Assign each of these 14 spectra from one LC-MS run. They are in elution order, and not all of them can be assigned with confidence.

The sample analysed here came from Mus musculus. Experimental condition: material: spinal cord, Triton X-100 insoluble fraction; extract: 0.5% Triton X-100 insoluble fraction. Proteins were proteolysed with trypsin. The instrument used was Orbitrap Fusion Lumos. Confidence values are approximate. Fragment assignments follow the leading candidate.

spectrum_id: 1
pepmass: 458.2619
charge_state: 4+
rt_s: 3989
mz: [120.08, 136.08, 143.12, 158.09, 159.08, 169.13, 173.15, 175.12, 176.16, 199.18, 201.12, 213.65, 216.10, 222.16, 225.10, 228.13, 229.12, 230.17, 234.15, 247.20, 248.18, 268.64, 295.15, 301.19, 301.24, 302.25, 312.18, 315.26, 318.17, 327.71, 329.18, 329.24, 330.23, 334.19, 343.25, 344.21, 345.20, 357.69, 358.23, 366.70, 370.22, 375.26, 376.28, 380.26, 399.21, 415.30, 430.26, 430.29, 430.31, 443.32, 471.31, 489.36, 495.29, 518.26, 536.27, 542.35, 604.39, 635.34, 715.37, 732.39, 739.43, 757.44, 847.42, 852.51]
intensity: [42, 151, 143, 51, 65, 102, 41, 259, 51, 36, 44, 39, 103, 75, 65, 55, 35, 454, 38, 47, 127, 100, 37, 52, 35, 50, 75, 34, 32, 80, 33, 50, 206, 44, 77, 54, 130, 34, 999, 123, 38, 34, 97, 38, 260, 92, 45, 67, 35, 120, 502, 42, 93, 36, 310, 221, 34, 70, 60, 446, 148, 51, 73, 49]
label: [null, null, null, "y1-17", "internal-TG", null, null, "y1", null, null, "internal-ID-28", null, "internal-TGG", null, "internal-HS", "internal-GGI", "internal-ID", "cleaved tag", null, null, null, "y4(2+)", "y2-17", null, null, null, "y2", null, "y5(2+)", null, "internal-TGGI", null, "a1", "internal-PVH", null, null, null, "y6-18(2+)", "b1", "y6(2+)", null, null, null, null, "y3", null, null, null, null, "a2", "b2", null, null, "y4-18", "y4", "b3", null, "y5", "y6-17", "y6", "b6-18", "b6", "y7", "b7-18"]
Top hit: (+229.16)-QIATGGIIDPVHSHR
ID confidence: 99%

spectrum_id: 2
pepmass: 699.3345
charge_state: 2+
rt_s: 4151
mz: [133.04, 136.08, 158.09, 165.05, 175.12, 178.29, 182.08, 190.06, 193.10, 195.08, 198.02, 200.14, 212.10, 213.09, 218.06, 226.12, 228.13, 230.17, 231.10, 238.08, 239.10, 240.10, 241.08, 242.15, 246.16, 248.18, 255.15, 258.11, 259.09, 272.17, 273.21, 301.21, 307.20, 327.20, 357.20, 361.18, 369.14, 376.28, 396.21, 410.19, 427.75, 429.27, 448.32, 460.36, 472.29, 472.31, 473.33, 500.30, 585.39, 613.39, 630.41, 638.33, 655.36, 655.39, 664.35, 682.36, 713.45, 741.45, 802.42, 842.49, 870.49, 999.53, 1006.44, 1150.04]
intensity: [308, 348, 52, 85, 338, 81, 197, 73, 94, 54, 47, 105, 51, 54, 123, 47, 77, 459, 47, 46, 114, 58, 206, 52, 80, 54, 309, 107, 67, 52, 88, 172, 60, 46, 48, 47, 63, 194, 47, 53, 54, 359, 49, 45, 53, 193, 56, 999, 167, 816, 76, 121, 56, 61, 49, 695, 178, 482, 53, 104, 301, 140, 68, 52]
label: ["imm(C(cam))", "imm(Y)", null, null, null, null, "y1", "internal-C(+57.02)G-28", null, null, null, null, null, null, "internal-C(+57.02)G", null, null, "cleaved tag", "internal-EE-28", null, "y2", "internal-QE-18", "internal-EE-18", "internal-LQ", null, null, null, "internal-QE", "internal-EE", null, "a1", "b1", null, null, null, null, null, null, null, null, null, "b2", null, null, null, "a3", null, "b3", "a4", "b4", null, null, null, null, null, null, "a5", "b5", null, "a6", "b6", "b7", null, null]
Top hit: (+229.16)-AQALQEEC(+57.02)GY
ID confidence: 99%

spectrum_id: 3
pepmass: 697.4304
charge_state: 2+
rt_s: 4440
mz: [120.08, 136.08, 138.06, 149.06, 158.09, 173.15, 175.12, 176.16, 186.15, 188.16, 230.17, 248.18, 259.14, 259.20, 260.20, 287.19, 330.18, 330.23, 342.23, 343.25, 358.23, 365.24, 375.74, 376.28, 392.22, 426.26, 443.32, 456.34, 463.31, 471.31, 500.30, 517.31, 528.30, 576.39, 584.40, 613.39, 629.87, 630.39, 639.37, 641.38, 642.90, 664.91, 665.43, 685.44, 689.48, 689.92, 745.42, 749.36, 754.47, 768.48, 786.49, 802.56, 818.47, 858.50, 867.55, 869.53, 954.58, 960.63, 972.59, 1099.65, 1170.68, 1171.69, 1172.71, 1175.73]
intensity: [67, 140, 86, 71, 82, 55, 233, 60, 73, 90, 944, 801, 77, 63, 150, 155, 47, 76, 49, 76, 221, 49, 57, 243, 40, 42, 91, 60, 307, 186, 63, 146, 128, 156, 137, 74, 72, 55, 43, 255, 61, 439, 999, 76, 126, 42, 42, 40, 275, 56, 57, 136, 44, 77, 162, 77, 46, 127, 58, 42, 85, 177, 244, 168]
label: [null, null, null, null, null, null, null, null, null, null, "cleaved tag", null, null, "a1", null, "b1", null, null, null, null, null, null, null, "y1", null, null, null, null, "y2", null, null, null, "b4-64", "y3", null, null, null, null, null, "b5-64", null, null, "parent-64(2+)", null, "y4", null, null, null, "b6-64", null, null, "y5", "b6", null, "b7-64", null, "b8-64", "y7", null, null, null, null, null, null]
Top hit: (+229.16)-GM(+15.99)GTLLISK(+229.16)
ID confidence: 90%

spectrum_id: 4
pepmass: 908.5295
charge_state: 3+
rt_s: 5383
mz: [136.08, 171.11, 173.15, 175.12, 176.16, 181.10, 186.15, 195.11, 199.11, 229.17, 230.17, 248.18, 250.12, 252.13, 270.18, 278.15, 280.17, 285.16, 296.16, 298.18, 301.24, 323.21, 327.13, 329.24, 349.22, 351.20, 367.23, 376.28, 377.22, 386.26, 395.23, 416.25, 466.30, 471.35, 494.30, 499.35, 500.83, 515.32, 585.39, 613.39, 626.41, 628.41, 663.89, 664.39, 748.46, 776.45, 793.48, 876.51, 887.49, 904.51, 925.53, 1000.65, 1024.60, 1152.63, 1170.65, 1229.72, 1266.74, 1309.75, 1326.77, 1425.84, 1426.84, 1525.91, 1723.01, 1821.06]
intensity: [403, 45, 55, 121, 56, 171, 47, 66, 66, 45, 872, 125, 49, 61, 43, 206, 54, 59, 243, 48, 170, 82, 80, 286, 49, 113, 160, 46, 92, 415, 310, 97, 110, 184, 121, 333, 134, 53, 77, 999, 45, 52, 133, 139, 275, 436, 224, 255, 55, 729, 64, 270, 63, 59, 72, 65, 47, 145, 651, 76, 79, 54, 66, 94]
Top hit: unknown

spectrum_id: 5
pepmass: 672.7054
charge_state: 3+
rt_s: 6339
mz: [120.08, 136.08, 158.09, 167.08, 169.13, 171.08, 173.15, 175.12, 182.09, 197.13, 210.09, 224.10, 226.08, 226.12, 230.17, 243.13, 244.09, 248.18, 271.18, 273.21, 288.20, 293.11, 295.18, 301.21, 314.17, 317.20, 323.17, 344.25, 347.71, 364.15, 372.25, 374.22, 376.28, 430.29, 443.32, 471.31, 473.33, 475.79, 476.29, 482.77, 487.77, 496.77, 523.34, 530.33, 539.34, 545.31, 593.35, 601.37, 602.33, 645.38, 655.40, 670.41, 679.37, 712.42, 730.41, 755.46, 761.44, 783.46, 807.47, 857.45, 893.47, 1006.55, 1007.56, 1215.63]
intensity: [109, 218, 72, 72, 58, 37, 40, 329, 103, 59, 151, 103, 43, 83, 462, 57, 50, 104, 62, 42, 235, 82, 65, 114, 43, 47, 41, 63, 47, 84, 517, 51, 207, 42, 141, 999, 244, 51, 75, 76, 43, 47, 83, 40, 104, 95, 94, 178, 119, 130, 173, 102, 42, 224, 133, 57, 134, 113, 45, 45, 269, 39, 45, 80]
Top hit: unknown

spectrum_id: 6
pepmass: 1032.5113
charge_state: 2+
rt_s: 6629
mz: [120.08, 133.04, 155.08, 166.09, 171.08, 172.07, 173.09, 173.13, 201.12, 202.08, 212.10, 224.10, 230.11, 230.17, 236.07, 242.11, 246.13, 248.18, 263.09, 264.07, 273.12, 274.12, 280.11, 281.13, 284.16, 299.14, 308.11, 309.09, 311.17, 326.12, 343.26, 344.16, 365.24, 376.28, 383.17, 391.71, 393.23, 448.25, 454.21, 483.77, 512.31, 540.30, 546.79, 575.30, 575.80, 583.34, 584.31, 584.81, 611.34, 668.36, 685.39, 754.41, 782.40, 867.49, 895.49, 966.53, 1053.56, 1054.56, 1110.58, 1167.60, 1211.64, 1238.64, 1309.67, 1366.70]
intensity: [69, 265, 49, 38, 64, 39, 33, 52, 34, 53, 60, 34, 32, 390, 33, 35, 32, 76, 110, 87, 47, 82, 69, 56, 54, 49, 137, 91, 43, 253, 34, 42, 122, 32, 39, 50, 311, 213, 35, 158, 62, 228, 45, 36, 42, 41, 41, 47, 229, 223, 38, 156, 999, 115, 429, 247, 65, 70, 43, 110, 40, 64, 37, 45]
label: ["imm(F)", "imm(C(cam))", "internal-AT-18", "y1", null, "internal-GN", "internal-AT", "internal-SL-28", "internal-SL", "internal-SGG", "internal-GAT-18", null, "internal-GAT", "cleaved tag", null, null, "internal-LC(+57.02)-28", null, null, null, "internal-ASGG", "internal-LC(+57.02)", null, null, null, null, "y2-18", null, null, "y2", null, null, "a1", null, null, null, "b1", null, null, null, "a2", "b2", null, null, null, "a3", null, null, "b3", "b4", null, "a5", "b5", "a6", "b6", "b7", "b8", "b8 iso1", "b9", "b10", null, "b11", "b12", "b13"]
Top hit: (+229.16)-YFAGNLASGGAAGATSLC(+57.02)F
ID confidence: 99%

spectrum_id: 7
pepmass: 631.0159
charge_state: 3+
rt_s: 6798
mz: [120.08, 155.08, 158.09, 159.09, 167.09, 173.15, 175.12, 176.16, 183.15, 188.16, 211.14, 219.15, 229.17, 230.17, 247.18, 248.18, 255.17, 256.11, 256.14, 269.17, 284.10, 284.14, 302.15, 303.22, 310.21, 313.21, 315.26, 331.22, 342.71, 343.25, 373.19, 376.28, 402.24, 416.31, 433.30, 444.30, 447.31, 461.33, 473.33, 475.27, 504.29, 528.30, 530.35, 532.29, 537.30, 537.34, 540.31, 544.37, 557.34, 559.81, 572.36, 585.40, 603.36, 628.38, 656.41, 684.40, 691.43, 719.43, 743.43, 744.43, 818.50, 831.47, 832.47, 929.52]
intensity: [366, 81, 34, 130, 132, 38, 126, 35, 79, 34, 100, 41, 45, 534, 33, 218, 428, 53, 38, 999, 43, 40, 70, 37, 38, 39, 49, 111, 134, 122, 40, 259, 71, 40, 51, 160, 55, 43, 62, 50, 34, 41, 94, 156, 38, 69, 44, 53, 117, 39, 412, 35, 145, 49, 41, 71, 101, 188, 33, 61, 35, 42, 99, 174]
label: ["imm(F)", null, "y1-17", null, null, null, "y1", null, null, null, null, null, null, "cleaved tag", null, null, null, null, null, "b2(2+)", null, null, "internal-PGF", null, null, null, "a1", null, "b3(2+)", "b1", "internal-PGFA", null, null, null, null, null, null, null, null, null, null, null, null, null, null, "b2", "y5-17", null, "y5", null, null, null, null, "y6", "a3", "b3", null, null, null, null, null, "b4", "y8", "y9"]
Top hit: (+229.16)-LH(+57.02)FFMPGFAPLTAR
ID confidence: 90%

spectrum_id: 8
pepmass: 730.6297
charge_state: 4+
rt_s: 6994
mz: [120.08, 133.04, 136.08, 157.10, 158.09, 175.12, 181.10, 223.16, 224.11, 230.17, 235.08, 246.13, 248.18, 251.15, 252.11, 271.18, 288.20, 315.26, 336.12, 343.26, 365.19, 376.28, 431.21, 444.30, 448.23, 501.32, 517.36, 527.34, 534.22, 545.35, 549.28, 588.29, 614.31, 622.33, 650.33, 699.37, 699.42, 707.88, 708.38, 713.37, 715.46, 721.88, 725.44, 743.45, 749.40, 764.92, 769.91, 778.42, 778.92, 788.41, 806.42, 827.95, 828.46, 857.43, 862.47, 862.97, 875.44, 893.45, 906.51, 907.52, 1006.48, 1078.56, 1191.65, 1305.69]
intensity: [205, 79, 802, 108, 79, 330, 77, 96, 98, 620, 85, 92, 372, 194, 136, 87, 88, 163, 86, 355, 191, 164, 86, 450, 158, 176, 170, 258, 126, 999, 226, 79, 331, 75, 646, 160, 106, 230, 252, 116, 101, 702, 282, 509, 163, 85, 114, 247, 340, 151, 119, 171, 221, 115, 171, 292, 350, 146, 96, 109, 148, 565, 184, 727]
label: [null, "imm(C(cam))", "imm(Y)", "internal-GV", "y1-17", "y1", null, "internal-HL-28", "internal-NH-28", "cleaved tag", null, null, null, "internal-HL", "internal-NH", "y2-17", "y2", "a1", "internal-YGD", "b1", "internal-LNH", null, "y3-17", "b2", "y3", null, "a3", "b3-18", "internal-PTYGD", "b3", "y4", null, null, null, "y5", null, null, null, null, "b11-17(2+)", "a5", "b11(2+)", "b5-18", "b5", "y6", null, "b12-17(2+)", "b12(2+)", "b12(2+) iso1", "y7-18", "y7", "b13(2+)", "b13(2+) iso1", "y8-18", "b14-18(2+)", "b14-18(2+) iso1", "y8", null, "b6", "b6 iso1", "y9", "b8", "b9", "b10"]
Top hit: (+229.16)-LTTPTYGDLNHLVSATMS(-18.01)GVTTC(+57.02)LR
ID confidence: 75%
Alternatives: (+229.16)-LTTPTYGDLNHLVS(-18.01)ATMSGVTTC(+57.02)LR (10%); other (15%)

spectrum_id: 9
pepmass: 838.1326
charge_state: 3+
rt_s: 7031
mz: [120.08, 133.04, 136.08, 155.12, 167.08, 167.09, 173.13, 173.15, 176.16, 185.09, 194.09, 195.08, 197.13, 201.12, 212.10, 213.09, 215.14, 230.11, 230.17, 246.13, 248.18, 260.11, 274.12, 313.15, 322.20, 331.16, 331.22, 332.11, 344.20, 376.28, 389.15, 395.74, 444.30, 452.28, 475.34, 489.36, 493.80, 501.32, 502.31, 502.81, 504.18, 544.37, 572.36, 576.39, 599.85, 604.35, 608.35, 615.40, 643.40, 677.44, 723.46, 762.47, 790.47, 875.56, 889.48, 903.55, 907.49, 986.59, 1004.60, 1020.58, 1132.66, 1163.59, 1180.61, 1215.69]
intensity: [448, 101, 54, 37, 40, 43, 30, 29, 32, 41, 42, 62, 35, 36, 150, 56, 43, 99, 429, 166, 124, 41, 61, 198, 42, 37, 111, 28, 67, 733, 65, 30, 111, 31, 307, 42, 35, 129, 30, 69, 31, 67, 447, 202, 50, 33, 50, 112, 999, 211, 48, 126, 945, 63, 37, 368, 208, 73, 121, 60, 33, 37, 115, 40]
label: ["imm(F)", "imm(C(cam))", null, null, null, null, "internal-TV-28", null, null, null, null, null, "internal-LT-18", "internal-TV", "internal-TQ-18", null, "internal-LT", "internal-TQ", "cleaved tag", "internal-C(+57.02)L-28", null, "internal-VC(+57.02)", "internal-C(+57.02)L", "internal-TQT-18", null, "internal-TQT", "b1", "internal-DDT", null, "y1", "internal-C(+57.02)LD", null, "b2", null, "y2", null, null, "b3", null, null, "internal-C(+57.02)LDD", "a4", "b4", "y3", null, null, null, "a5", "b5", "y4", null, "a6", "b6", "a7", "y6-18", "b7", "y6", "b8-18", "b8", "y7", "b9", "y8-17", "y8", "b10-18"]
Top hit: (+229.16)-TIGAAFLTQTVC(+57.02)LDDTTVK(+229.16)
ID confidence: 99%

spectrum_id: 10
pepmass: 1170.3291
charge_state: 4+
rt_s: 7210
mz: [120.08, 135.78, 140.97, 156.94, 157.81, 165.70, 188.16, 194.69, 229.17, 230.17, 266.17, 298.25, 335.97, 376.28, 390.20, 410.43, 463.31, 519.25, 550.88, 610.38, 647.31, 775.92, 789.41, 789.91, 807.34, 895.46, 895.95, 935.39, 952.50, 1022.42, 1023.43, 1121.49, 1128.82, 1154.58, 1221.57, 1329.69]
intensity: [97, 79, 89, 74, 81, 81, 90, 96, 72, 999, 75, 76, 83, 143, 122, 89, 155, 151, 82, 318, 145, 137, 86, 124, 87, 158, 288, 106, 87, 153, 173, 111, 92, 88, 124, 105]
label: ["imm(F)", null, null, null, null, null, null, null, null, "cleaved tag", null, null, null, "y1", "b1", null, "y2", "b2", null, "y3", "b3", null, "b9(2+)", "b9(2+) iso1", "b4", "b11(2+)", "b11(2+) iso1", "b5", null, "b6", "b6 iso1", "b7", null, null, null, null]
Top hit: (+229.16)-C(+57.02)EQC(+57.02)QSVVK(+229.16)PDIVFFGENLPSRFFSC(+57.02)M(+15.99)QSDFSK(+229.16) as its M+1 isotope
ID confidence: 45%
Alternatives: (+229.16)-C(+57.02)EQC(+57.02)QSVVK(+229.16)PDIVFFGEN(+0.98)LPSRFFSC(+57.02)M(+15.99)QSDFSK(+229.16) (25%); (+229.16)-C(+57.02)EQC(+57.02)QSVVK(+229.16)PDIVFFGENLPSRFFSC(+57.02)M(+15.99)Q(+0.98)SDFSK(+229.16) (5%); other (25%)

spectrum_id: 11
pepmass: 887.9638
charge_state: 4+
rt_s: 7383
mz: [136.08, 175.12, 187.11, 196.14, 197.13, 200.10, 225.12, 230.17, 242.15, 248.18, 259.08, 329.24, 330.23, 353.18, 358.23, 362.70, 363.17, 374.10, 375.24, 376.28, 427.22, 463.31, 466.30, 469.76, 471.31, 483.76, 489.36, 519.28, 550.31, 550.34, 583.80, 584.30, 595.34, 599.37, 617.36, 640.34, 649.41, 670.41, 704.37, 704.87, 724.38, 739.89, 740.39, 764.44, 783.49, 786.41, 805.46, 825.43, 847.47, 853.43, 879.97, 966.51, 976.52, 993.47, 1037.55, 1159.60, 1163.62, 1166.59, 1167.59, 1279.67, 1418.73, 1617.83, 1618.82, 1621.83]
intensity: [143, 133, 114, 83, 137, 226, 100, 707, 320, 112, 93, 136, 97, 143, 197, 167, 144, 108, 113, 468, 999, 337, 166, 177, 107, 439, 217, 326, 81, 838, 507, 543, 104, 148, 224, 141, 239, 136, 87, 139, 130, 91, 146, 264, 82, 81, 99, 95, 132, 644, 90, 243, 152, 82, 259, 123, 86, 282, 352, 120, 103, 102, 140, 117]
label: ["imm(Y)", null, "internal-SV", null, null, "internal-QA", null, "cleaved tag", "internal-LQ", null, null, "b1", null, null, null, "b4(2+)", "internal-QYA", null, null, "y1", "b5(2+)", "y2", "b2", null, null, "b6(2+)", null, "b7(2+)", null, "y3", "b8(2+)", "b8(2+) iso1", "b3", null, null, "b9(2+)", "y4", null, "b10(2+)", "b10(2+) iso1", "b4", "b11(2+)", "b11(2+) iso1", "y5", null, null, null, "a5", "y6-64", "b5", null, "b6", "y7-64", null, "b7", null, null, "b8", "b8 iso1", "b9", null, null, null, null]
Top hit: (+229.16)-VHEEEIAELQAQIQYAQISVEM(+15.99)DVSSK(+229.16)
ID confidence: 99%

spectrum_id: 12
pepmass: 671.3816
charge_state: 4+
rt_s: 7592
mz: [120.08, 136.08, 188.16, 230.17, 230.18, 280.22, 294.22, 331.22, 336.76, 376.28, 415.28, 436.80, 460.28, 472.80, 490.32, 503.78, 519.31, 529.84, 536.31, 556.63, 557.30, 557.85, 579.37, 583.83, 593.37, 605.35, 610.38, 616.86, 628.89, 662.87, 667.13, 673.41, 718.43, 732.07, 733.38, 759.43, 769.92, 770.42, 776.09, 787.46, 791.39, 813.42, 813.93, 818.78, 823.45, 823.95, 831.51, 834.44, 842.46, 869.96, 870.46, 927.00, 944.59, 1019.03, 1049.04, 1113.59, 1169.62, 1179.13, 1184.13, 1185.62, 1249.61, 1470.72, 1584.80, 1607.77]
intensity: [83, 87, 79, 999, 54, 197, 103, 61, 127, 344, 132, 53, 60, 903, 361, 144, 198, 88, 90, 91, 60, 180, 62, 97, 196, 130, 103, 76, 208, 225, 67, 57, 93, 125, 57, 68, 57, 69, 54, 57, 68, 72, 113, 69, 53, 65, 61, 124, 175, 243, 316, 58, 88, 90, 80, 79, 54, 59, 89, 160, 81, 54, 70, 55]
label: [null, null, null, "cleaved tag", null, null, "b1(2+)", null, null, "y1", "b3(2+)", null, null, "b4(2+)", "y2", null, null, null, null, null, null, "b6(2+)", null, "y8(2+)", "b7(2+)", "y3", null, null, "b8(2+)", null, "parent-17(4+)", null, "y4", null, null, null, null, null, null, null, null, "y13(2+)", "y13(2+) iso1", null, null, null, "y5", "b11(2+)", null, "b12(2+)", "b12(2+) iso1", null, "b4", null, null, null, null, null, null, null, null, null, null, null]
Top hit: (+229.16)-K(+229.16)IEDLGAAMEEALILDNK(+229.16) plus a sodium ion in place of a proton (+21.982 Da), site not determined
ID confidence: 90%

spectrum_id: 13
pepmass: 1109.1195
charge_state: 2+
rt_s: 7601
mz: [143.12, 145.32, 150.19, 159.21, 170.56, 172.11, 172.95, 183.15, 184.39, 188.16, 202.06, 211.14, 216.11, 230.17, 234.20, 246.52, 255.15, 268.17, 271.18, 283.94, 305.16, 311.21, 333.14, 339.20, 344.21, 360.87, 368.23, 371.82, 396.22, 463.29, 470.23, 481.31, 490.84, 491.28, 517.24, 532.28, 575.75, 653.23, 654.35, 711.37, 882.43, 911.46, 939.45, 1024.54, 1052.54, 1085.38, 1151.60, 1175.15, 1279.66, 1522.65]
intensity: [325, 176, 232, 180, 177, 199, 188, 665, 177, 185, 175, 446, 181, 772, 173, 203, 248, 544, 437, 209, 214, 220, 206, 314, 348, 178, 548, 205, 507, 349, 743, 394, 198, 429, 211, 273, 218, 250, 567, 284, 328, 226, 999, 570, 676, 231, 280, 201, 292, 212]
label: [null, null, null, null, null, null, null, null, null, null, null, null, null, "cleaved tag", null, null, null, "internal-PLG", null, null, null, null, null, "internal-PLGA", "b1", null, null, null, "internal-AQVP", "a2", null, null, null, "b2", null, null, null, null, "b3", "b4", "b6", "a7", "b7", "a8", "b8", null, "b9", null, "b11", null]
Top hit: (+229.16)-NFYGGNGIVGAQVPLGAGIAL
ID confidence: 90%

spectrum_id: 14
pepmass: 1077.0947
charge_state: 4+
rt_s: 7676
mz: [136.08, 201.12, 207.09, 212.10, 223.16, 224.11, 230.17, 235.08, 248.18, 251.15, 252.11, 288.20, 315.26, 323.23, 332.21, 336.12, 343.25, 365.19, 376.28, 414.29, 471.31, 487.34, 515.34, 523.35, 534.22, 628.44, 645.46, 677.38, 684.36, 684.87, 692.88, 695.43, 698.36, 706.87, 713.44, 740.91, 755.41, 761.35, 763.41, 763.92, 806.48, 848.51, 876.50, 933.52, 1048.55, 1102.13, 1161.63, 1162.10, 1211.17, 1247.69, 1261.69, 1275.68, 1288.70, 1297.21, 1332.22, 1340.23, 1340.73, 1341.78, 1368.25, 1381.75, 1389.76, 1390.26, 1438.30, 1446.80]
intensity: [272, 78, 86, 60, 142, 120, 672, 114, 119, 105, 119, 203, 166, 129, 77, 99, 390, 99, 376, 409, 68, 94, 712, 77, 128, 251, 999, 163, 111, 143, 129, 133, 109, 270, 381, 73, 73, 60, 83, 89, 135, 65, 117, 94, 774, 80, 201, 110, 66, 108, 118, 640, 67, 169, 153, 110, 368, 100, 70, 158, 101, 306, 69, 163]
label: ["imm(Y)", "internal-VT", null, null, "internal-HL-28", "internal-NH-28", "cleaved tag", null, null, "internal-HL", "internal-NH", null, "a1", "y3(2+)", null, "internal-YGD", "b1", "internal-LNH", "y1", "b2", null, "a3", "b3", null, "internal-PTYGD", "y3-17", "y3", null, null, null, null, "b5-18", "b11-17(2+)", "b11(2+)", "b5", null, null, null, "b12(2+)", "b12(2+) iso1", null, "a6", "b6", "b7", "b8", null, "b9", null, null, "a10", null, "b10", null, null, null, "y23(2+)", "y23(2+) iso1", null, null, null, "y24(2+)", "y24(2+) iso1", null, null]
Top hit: (+229.16)-LATPTYGDLNHLVSATMSGVTTSLRFPGQLNADLRK(+229.16) as its M+2 isotope
ID confidence: 60%
Alternatives: (+229.16)-LATPTYGDLNHLVSATMSGVTTSLRFPGQLN(+0.98)ADLRK(+229.16) as its M+1 isotope (15%); (+229.16)-LATPTYGDLNHLVSATMSGVTTSLRFPGQ(+0.98)LNADLRK(+229.16) as its M+1 isotope (10%)